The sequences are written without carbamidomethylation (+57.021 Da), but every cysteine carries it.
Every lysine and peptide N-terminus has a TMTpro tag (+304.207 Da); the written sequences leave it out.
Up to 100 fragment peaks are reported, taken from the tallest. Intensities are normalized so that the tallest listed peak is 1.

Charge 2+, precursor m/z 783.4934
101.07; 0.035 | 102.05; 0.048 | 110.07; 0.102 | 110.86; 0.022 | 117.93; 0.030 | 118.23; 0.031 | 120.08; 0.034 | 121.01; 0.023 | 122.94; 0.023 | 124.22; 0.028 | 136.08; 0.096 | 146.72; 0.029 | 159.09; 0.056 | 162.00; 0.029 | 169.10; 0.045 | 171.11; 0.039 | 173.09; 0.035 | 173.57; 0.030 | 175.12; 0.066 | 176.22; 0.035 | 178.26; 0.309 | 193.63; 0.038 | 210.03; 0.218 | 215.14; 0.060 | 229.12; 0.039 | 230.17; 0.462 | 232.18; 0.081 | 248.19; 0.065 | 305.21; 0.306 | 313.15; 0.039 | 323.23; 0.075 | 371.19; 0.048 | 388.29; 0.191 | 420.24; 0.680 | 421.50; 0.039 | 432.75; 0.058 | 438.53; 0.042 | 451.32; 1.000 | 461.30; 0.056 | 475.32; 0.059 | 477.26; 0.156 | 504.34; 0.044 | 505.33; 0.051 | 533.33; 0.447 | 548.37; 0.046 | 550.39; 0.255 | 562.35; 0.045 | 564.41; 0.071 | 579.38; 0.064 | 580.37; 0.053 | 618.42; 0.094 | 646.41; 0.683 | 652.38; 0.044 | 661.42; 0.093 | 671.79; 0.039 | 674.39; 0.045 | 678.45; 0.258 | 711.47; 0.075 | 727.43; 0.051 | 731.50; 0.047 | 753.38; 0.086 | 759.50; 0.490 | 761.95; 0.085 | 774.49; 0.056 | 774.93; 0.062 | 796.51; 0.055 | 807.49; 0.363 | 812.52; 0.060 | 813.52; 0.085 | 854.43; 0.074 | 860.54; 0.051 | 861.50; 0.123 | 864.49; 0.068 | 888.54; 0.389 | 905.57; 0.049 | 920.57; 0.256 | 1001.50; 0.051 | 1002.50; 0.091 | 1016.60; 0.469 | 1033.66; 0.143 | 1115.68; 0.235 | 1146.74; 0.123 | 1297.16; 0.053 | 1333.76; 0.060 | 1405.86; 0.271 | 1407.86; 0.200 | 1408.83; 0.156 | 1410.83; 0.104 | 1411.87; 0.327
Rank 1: DLLLEQVK
Reliability: very high
Calculated mass: 1564.9685 Da
Precursor mass error: +2.4 ppm
Matched intensity: 53%
Bonds covered: 7 of 7
From protein: Protein phosphatase 1 regulatory subunit 12B (Ppp1r12b, Q8BG95)
Protein positions: 171-178
Organism: Mus musculus
Order not shown by the fragments: none
Assigned peaks: Imm-Q 101.07, Imm-E 102.05, cleaved tag 305.21, int(LEQ) 371.19, b(1) 420.24, y(1) 451.32, a(2) 505.33, b(2) 533.33, y(2) 550.39, a(3) 618.42, b(3) 646.41, y(3)-17 661.42, y(3) 678.45, a(4) 731.50, b(4) 759.50, p-18^2+ 774.49, y(4) 807.49, a(5) 860.54, b(5) 888.54, y(5) 920.57, b(6) 1016.60, y(6) 1033.66, y(7) 1146.74
Further peaks fit a co-eluting peptide: GDFETFIK [z=2] - b(2) 477.26, y(2) 564.41, y(3) 711.47, b(4) 753.38, y(4) 812.52, b(6) 1001.50

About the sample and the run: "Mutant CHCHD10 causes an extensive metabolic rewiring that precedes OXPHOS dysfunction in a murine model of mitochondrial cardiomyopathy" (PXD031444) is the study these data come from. The biological source of the sample is Mus musculus. Recorded for this sample: material: heart. Digestion protease: trypsin. Mass spectrometer Orbitrap Fusion Lumos, fragmentation HCD.